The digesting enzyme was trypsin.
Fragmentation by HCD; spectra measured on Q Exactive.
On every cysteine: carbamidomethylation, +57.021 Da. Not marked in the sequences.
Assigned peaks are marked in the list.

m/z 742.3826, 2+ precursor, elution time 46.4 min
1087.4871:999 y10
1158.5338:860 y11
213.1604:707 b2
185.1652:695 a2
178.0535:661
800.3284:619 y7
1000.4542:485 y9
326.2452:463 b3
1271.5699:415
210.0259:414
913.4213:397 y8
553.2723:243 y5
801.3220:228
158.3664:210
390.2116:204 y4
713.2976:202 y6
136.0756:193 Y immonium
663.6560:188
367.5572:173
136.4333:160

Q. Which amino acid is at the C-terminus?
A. Arginine, written R.

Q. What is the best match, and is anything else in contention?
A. VLLASSLSCYGASR
Certainty: 99%